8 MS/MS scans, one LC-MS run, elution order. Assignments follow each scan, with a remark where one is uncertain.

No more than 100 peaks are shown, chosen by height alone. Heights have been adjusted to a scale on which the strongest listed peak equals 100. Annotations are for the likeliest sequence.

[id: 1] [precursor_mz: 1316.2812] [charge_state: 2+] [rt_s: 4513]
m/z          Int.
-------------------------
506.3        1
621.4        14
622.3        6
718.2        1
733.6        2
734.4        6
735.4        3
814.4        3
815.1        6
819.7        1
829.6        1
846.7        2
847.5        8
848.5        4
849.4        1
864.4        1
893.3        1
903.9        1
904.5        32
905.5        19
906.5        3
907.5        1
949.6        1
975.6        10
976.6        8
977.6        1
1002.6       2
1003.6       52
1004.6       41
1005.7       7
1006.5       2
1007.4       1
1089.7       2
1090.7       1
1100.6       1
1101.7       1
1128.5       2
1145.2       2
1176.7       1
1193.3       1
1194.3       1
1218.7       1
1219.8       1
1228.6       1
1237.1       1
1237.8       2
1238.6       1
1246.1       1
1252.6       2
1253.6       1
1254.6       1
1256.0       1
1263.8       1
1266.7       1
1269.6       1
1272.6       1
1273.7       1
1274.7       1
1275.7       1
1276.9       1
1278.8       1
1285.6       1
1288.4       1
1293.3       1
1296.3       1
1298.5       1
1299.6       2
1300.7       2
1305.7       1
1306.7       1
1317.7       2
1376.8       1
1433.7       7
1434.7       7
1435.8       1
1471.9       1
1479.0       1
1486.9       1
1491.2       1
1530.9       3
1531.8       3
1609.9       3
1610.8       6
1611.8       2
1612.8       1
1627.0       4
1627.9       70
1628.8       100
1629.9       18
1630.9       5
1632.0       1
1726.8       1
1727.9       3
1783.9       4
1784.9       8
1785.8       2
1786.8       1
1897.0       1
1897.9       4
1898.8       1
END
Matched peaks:
- 621.4: b3
- 622.3: b3 M+1
- 734.4: b4
- 735.4: b4 M+1
- 814.4: y11++
- 847.5: b5
- 848.5: b5 M+1
- 904.5: b6
- 905.5: b6 M+1
- 975.6: y4
- 976.6: y4 M+1
- 1003.6: b7
- 1004.6: b7 M+1
- 1433.7: y9
- 1434.7: y9 M+1
- 1530.9: y10
- 1531.8: y10 M+1
- 1609.9: y11-H2O
- 1610.8: y11-NH3
- 1611.8: y11-NH3 M+1
- 1627.9: y11
- 1783.9: y13
- 1784.9: b15
- 1785.8: b15 M+1
- 1897.9: b16
- 1898.8: b16 M+1
Best candidate: [TMT6plex]-LYDILGVPPGASENELK[TMT6plex]K[TMT6plex] at M+1
Confidence: 0.99
Species: Mus musculus

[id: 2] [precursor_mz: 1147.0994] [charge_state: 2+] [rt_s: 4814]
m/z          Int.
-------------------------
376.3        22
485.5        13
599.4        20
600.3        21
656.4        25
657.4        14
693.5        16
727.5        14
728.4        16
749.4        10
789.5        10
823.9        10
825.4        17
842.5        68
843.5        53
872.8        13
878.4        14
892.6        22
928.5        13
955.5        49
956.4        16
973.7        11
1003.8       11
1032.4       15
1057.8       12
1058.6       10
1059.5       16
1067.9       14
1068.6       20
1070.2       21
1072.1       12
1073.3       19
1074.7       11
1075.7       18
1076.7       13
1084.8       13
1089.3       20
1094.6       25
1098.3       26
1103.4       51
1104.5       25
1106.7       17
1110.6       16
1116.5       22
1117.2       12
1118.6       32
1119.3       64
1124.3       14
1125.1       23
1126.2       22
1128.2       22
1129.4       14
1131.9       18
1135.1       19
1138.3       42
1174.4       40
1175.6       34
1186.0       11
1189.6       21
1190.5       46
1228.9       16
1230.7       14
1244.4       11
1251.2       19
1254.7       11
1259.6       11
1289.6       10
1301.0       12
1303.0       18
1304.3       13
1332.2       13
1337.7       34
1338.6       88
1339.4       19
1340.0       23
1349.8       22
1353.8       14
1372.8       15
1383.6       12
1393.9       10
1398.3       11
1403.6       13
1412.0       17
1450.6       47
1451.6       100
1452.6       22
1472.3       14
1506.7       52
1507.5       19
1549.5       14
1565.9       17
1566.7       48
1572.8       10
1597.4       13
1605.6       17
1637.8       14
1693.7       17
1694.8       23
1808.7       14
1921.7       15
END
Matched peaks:
- 376.3: y1
- 599.4: b4
- 656.4: b5
- 727.5: b6
- 825.4: b7-NH3
- 842.5: b7
- 955.5: b8
- 956.4: b8 M+1
- 1103.4: y6
- 1104.5: y6 M+1
- 1118.6: b9
- 1174.4: y7
- 1189.6: b10
- 1337.7: y8
- 1450.6: y9
- 1565.9: y10
- 1693.7: y12
Best candidate: [TMT6plex]-AALNGADIYAGC[Nethylmaleimide]C[Nethylmaleimide]TLK[TMT6plex] at M+1
Confidence: 0.98
Species: Mus musculus

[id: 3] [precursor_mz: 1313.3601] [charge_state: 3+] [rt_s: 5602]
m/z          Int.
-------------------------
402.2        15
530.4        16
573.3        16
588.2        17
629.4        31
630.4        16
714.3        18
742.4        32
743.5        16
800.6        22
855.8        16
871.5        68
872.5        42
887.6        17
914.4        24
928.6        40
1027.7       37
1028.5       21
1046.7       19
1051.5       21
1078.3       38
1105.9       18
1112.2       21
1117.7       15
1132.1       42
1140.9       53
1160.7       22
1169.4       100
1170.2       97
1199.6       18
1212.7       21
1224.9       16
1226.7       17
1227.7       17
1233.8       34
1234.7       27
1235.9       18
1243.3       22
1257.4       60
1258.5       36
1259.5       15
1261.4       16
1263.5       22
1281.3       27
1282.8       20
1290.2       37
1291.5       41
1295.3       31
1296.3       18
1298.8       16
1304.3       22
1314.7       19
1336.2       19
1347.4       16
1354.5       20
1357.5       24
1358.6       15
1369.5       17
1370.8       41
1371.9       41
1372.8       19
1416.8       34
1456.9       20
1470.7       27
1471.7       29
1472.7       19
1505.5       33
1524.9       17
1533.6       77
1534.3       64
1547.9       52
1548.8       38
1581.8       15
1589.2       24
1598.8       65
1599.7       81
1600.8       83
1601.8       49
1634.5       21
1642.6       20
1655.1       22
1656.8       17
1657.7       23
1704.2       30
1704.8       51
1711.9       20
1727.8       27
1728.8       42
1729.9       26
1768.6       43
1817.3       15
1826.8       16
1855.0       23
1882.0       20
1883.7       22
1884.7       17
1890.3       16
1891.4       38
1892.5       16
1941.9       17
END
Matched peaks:
- 402.2: b2
- 530.4: y3
- 629.4: b4
- 630.4: b4 M+1
- 742.4: b5
- 743.5: b5 M+1
- 871.5: b6
- 872.5: b6 M+1
- 887.6: y4
- 928.6: b7
- 1027.7: y14++
- 1105.9: b19++
- 1140.9: y16++
- 1169.4: y17++
- 1233.8: y18++
- 1290.2: y19++
- 1370.8: y9
- 1371.9: y9 M+1
- 1416.8: b24-H2O++
- 1456.9: y22++
- 1471.7: b12
- 1472.7: b12 M+1
- 1505.5: y23++
- 1524.9: y24-H2O++
- 1533.6: y24++
- 1581.8: y10-NH3
- 1598.8: y10
- 1655.1: y26++
- 1657.7: b14
- 1704.2: b27++
- 1711.9: y27++
- 1727.8: y11
- 1768.6: y28++
- 1826.8: y12
- 1883.7: b16
- 1884.7: b16 M+1
Best candidate: [TMT6plex]-GDINIEGPSMN[Deamidated]IEGPELNVEC[Nethylmaleimide]PEGSLK[TMT6plex]GPK[TMT6plex] at M+1
Confidence: 0.75
Other possibilities: [TMT6plex]-GDINIEGPSMNIEGPELNVEC[Nethylmaleimide]PEGSLK[TMT6plex]GPK[TMT6plex] at M+2 (confidence 0.10); something unlisted (confidence 0.15)
Either deamidation, or the instrument picked a heavier isotope.
Species: Mus musculus

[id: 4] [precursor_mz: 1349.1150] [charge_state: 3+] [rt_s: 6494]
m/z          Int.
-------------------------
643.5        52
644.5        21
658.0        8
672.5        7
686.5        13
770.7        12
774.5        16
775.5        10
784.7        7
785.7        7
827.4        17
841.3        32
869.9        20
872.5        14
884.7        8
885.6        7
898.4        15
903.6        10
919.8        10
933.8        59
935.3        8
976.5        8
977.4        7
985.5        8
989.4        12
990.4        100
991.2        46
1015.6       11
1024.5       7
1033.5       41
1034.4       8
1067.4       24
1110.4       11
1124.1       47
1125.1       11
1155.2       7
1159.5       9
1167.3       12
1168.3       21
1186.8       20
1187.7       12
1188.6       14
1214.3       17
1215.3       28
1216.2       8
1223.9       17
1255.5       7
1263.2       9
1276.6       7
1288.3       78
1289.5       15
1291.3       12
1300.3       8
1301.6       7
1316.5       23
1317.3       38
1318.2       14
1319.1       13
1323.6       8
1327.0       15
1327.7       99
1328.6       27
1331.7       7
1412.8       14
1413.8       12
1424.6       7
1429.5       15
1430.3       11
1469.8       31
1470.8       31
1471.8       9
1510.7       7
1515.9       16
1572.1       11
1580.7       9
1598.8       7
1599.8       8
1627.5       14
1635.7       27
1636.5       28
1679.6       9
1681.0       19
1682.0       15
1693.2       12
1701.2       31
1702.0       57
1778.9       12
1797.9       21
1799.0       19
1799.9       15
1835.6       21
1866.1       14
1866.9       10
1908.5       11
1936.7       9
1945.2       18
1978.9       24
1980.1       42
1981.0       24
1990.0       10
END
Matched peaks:
- 643.5: y4
- 644.5: y4 M+1
- 686.5: b6
- 774.5: y5
- 775.5: y5 M+1
- 784.7: b13++
- 841.3: b14++
- 872.5: b8
- 933.8: b17++
- 985.5: b9
- 990.4: b18++
- 1015.6: y7
- 1033.5: y18++
- 1067.4: b20++
- 1124.1: b21++
- 1167.3: b22++
- 1186.8: y9
- 1187.7: y9 M+1
- 1223.9: b23++
- 1316.5: b25++
- 1412.8: y11
- 1413.8: y11 M+1
- 1429.5: b27++
- 1469.8: y12
- 1470.8: y12 M+1
- 1580.7: y13-NH3
- 1635.7: b31++
- 1679.6: y30++
- 1681.0: b14
- 1682.0: b14 M+1
- 1701.2: b32++
- 1778.9: y33++
- 1797.9: y15
- 1799.0: y15 M+1
- 1835.6: y34++
- 1866.1: b17
- 1866.9: b17 M+1
- 1978.9: b18
Best candidate: [TMT6plex]-GSLGAAGELK[TMT6plex]GPAIGGALPGISIQGPEGNLQMPGIK[TMT6plex] at M+2
Confidence: 0.85
Other possibilities: [TMT6plex]-GSLGAAGELK[TMT6plex]GPAIGGALPGISIQGPEGN[Deamidated]LQMPGIK[TMT6plex] at M+1 (confidence 0.05); [TMT6plex]-GSLGAAGELK[TMT6plex]GPAIGGALPGISIQ[Deamidated]GPEGNLQMPGIK[TMT6plex] at M+1 (confidence 0.05)
Either deamidation, or the instrument picked a heavier isotope.
Species: Mus musculus

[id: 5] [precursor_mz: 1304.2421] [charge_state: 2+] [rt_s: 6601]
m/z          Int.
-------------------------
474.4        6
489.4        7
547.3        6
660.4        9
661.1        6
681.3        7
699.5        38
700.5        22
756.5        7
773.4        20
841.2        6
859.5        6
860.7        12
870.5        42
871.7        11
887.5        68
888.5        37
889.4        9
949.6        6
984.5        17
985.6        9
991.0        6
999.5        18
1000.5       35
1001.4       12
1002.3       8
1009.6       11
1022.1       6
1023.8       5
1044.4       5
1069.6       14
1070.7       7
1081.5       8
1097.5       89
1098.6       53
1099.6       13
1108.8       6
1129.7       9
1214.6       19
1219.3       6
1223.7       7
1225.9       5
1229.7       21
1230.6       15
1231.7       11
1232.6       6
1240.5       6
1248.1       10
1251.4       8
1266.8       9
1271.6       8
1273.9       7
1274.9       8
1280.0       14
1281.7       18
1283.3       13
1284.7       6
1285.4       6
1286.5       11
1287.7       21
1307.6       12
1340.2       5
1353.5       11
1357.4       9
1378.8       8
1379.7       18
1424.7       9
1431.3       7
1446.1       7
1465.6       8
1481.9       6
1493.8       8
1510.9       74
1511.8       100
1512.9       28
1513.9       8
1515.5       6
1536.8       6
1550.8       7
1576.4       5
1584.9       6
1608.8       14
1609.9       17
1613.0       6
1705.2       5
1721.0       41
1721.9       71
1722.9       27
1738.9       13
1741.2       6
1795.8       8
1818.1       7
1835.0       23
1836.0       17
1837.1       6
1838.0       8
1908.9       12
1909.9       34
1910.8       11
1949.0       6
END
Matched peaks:
- 474.4: b2
- 489.4: y2
- 660.4: b4
- 699.5: y4
- 700.5: y4 M+1
- 773.4: b5
- 859.5: a6
- 870.5: y6
- 871.7: y6 M+1
- 887.5: b6
- 888.5: b6 M+1
- 984.5: b7
- 985.6: b7 M+1
- 999.5: y7
- 1069.6: a8
- 1097.5: b8
- 1098.6: b8 M+1
- 1229.7: y9
- 1230.6: y9 M+1
- 1307.6: b10
- 1378.8: b11
- 1493.8: y12-NH3
- 1510.9: y12
- 1608.8: b13
- 1721.0: y14
- 1818.1: y15-NH3
- 1835.0: y15
- 1836.0: y15 M+1
- 1908.9: b16
Best candidate: [TMT6plex]-N[Deamidated]EVSLNPLPLATEEGNPLLK[TMT6plex]
Confidence: 0.95
Species: Mus musculus

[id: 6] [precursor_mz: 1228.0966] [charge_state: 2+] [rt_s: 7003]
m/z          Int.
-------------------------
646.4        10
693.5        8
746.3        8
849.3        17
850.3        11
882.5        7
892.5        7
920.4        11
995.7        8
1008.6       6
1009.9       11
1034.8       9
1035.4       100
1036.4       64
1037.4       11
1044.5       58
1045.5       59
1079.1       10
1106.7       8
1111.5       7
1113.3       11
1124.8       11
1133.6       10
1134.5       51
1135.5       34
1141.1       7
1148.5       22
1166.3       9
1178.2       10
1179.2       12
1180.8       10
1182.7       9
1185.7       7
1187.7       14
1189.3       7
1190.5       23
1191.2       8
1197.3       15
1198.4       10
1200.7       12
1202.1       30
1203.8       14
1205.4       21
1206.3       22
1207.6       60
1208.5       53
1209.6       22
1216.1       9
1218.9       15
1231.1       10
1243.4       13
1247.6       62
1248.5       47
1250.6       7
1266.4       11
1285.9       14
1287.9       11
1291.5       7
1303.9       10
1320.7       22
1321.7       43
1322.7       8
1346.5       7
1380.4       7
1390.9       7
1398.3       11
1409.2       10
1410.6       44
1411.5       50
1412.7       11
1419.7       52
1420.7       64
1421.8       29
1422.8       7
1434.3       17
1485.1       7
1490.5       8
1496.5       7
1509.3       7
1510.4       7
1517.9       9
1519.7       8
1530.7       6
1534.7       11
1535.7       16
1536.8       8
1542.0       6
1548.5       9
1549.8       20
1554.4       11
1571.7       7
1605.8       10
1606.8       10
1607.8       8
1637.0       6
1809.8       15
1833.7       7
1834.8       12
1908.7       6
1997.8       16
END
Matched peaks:
- 646.4: y6
- 849.3: b3
- 850.3: b3 M+1
- 892.5: a4
- 920.4: b4
- 1035.4: b5
- 1036.4: b5 M+1
- 1044.5: y10
- 1134.5: b6
- 1135.5: b6 M+1
- 1190.5: y11-NH3
- 1207.6: y11
- 1208.5: y11 M+1
- 1247.6: b7
- 1248.5: b7 M+1
- 1320.7: y12
- 1410.6: b8
- 1419.7: y13
- 1534.7: y14
- 1605.8: y15
- 1606.8: y15 M+1
- 1833.7: y16
Best candidate: [TMT6plex]-C[Nethylmaleimide]YC[Nethylmaleimide]ADVIYPMAVVATAER at M+1
Confidence: 0.90

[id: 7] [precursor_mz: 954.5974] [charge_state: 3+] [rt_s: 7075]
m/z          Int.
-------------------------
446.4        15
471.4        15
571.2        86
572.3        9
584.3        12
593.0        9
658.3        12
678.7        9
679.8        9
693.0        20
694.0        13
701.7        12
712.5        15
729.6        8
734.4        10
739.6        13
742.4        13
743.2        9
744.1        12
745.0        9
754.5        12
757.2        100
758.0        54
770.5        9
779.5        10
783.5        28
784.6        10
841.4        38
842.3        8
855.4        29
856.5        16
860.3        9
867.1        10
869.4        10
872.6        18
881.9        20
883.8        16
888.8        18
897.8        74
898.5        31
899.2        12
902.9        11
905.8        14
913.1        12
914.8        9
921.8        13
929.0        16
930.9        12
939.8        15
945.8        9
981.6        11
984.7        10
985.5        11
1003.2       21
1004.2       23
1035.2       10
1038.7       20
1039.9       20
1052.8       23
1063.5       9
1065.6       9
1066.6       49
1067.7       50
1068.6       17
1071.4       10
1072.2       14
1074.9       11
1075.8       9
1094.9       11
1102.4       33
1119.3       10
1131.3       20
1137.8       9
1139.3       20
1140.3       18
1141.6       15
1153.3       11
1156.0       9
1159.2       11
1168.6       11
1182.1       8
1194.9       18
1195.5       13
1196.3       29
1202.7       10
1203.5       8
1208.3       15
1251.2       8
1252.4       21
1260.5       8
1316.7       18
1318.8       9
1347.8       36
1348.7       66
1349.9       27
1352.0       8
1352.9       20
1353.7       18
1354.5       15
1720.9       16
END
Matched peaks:
- 446.4: y4
- 471.4: b2
- 571.2: b6++
- 584.3: b3
- 658.3: y6
- 693.0: b8++
- 712.5: b4
- 757.2: y7
- 758.0: y7 M+1
- 783.5: b5
- 784.6: b5 M+1
- 841.4: b11++
- 897.8: b12++
- 1003.2: b14++
- 1039.9: y17++
- 1052.8: b15++
- 1066.6: y10
- 1102.4: b16++
- 1139.3: y19++
- 1208.3: b18++
- 1252.4: y21++
- 1347.8: y13
- 1720.9: y16
Best candidate: [TMT6plex]-QLLQAK[TMT6plex]PFQ[Deamidated]PALPLVVLVPSSR at M+1
Confidence: 0.70
Other possibilities: [TMT6plex]-QLLQAK[TMT6plex]PFQPALPLVVLVPSSR at M+2 (confidence 0.15); [TMT6plex]-QLLQ[Deamidated]AK[TMT6plex]PFQPALPLVVLVPSSR at M+1 (confidence 0.05)
Either deamidation, or the instrument picked a heavier isotope.
Species: Mus musculus

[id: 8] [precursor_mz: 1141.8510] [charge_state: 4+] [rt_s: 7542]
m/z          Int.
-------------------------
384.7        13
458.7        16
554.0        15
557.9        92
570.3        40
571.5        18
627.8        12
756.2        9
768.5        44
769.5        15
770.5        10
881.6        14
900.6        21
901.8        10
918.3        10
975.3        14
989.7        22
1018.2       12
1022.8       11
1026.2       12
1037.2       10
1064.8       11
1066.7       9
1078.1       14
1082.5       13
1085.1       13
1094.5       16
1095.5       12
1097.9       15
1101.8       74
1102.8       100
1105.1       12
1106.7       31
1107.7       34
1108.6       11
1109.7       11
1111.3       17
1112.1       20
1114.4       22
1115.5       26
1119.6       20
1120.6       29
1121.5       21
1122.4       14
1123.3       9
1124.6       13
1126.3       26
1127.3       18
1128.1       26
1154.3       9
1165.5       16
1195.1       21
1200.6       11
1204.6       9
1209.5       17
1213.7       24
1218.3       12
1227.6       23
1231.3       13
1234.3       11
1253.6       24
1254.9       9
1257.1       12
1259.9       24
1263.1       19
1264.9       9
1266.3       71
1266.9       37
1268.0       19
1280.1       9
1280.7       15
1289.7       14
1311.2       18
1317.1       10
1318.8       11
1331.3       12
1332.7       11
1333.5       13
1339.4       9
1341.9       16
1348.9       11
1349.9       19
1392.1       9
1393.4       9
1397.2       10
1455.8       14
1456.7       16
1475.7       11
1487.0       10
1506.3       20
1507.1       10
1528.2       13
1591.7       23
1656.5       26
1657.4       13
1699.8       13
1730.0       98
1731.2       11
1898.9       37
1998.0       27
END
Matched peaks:
- 384.7: y5++
- 458.7: b4++
- 554.0: y8++
- 557.9: b6++
- 570.3: y3
- 768.5: y5
- 881.6: y6
- 1082.5: b15++
- 1106.7: y8
- 1200.6: y18++
- 1204.6: b17-H2O++
- 1213.7: b17++
- 1253.6: y9
- 1280.7: a8
- 1318.8: b18-H2O++
- 1392.1: b19++
- 1455.8: b20++
- 1506.3: b21++
- 1591.7: b23++
- 1898.9: b28++
Best candidate: [TMT6plex]-K[TMT6plex]AEEVVPPAMYQFSQYVC[Nethylmaleimide]QQTGLEM[Oxidation]PQLPTPPK[TMT6plex] at M+1
Confidence: 0.55
Other possibilities: [TMT6plex]-K[TMT6plex]AEEVVPPAMYQFSQYVC[Nethylmaleimide]Q[Deamidated]QTGLEM[Oxidation]PQLPTPPK[TMT6plex] (confidence 0.25); [TMT6plex]-K[TMT6plex]AEEVVPPAMYQFSQYVC[Nethylmaleimide]QQ[Deamidated]TGLEM[Oxidation]PQLPTPPK[TMT6plex] (confidence 0.10); [TMT6plex]-K[TMT6plex]AEEVVPPAMYQFSQYVC[Nethylmaleimide]QQTGLEM[Oxidation]PQ[Deamidated]LPTPPK[TMT6plex] (confidence 0.05)
Either deamidation, or the instrument picked a heavier isotope.
Species: Mus musculus

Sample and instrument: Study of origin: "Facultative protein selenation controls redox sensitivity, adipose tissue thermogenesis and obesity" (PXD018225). The sample was sourced from Mus musculus. Protein digestion was performed with trypsin. Instrument used: LTQ Orbitrap Velos. Fragmentation used: CID. Fragment tolerance: 0.5 m/z.